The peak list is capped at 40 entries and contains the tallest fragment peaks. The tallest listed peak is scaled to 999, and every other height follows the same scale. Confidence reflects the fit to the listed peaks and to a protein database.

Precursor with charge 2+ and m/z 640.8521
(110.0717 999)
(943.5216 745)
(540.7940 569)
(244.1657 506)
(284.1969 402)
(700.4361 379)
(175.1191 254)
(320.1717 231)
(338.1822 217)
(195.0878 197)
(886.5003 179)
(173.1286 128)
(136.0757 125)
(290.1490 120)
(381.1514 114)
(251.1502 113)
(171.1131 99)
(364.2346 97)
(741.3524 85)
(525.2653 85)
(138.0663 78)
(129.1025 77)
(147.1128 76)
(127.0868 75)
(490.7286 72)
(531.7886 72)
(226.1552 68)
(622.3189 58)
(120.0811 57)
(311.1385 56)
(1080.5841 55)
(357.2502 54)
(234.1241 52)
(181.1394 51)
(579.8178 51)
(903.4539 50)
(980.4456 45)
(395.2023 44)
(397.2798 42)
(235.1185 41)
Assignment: SLHGGEPTTIIR
Assignment confidence: 0.90
Modified residues: none
Formula: C55H93N17O18
Theoretical neutral mass: 1279.6884 Da
Share of listed intensity explained: 63%
Backbone bonds with an ion: 5 of 11
Taxon: Homo sapiens
Precursor neutral mass: 1279.690 Da
Peptide ends: one end was not made by the enzyme
Residues whose order the peaks leave open: S1-L2, G5-E6, P7-I11
Marked peaks:
* 110.07 = Imm-H
* 173.13 = a2
* 175.12 = y1
* 195.09 = HG internal
* 251.15 = LH internal
* 320.17 = b3-18
* 338.18 = b3
* 381.15 = HGGE internal
* 395.20 = b4
* 531.79 = y10-18^2
* 540.79 = y10^2
* 700.44 = y6
* 886.50 = y8
* 943.52 = y9
* 1080.58 = y10

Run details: Sample: Homo sapiens. Experimental condition: material: brain microvessels; extract: tryptic peptides (FASP). The proteins were cleaved with trypsin. Instrument = Q Exactive HF; fragmentation = HCD.